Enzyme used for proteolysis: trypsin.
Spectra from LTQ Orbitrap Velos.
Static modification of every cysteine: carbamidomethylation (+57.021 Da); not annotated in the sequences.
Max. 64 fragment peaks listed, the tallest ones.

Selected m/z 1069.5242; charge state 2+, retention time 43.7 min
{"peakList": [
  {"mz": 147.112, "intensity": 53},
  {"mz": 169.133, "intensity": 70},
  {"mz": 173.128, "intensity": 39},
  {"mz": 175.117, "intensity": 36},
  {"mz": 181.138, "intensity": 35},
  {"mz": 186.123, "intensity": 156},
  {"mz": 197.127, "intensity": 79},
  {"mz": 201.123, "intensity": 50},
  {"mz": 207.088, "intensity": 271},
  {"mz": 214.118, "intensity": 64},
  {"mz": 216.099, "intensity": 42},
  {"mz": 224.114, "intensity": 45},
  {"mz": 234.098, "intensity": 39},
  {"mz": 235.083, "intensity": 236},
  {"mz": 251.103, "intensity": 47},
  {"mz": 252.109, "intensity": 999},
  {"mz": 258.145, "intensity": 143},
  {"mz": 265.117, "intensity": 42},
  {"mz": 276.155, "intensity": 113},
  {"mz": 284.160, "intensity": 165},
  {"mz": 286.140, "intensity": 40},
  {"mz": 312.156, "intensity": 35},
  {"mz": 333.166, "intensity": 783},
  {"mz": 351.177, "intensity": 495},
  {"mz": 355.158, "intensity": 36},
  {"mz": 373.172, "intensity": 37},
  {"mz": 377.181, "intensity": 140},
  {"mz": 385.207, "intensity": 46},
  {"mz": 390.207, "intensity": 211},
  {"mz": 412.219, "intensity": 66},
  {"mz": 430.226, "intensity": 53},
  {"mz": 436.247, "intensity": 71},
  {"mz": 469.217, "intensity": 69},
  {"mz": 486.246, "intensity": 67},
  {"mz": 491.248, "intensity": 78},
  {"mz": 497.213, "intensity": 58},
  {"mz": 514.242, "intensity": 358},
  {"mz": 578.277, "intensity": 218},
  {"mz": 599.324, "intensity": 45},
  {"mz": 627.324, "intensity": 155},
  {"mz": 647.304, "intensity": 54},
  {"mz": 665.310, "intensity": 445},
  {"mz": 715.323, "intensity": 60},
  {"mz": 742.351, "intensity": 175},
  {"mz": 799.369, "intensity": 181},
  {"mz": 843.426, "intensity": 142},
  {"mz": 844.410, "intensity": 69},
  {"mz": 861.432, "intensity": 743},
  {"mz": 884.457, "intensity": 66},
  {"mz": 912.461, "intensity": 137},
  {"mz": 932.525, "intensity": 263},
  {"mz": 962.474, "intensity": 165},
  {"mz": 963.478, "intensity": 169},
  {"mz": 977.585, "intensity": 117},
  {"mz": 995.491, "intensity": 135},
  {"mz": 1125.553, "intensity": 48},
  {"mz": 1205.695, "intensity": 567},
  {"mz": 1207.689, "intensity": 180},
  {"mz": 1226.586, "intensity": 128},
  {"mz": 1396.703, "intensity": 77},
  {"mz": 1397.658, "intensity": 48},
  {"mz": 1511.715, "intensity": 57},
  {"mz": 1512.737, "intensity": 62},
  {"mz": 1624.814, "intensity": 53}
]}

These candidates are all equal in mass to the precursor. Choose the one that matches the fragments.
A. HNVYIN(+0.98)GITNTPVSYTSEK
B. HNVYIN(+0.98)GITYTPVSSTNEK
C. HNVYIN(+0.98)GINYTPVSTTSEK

Option B. In terms of matched b and y ions, the counts are 14 for A, 19 for B and 13 for C.

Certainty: confident, 99%
Peak identities: y1 +K at 147.112; y2 +E at 276.155; y4 +TN at 491.248; y5 +S at 578.277; y6 +S at 665.310; y8 +PV at 861.432; y9 +T at 962.474; y10 +Y at 1125.553; y11 +T at 1226.586; y13 +GI at 1396.703; y14 +N(+0.98) at 1511.715; y15 +I at 1624.814; b2 +HN at 252.109; b3 +V at 351.177; b4 +Y at 514.242; b5 +I at 627.324; b6 +N(+0.98) at 742.351; b7 +G at 799.369; b8 +I at 912.461; y2-18 at 258.145; y3-17 at 373.172; y6-18 at 647.304; y8-18 at 843.426; y8-17 at 844.410; b2-18 at 234.098; b2-17 at 235.083; b3-18 at 333.166; b4-17 at 497.213; b9-18 at 995.491; a2 at 224.114; a4 at 486.246; a8 at 884.457; internal-PV-28 at 169.133; internal-NV-28 at 186.123; internal-PV at 197.127; internal-NV at 214.118; internal-TN at 216.099; internal-TY at 265.117; internal-PVS at 284.160; internal-IN(+0.98)G at 286.140; internal-NVY at 377.181; internal-TPVS at 385.207; y9 13C at 963.478